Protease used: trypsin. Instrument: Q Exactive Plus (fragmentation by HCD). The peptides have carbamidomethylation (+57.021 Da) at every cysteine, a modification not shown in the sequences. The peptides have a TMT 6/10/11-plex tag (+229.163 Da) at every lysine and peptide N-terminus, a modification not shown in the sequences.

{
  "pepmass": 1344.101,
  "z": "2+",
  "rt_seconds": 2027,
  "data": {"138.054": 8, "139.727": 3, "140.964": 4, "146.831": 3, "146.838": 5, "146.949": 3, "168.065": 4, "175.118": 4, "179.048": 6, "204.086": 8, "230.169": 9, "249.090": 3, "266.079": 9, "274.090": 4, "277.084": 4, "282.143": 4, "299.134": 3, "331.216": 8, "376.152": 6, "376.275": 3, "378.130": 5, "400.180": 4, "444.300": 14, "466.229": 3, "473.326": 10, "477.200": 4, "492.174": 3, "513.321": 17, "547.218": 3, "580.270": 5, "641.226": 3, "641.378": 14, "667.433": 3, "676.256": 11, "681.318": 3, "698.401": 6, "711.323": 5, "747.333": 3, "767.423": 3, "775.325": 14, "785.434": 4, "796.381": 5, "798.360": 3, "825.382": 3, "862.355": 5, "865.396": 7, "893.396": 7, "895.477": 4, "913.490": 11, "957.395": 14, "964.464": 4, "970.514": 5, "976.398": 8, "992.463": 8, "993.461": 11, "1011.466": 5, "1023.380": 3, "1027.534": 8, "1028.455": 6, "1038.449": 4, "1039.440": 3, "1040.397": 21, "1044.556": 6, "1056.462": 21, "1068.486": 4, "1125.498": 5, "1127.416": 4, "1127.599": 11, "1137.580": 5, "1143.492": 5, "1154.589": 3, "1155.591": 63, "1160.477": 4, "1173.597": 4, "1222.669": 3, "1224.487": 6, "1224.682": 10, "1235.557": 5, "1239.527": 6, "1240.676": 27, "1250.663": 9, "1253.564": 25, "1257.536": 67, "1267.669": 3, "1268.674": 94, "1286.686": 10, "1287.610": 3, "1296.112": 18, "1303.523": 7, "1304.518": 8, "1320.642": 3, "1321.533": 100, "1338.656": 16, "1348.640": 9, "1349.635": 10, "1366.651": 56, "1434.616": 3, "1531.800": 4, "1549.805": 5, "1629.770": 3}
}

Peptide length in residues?
Peptide length = 23 residues.

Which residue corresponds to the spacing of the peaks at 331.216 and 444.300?
Observed difference: 113.084. Matching residue: leucine or isoleucine (L/I). Residue mass: 113.084.

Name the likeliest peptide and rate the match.
TLS(ph)QGSQGGQLPPSPSNTM(ox)EVSC
Confidence: very high

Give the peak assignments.
179.048 (y1) | 266.079 (y2) | 641.226 (y5) | 1040.397 (y9) | 1224.487 (y11) | 1321.533 (y12) | 1434.616 (y13) | 331.216 (b1) | 444.300 (b2) | 796.381 (b5) | 1011.466 (b7) | 1068.486 (b8) | 1125.498 (b9) | 1253.564 (b10) | 1366.651 (b11) | 976.398 (y9-CH4SO) | 1023.380 (y9-NH3) | 1160.477 (y11-CH4SO) | 1257.536 (y12-CH4SO) | 1303.523 (y12-H2O) | 1304.518 (y12-NH3) | 513.321 (b3-H3PO4) | 641.378 (b4-H3PO4) | 698.401 (b5-H3PO4) | 785.434 (b6-H3PO4) | 865.396 (b6-H2O) | 913.490 (b7-H3PO4) | 993.461 (b7-H2O) | 970.514 (b8-H3PO4) | 1027.534 (b9-H3PO4) | 1155.591 (b10-H3PO4) | 1235.557 (b10-H2O) | 1268.674 (b11-H3PO4) | 1348.640 (b11-H2O) | 1349.635 (b11-NH3) | 1549.805 (b14-H3PO4) | 1629.770 (b14-H2O) | 1338.656 (a11) | 249.090 (int(TM(ox))) | 277.084 (int(M(ox)E)) | 282.143 (int(PPS)) | 299.134 (int(PSN)) | 376.152 (int(M(ox)EV)) | 378.130 (int(TM(ox)E)) | 400.180 (int(PSNT)) | 466.229 (int(PPSPS)) | 477.200 (int(TM(ox)EV)) | 492.174 (int(NTM(ox)E)) | 547.218 (int(PSNTM(ox))) | 580.270 (int(PPSPSN)) | 676.256 (int(PSNTM(ox)E)) | 230.169 (intact tag)

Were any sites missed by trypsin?
Count: 0.

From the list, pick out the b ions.
b1, b2, b5, b7, b8, b9, b10 and b11.

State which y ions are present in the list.
y1, y2, y5, y9, y11, y12 and y13.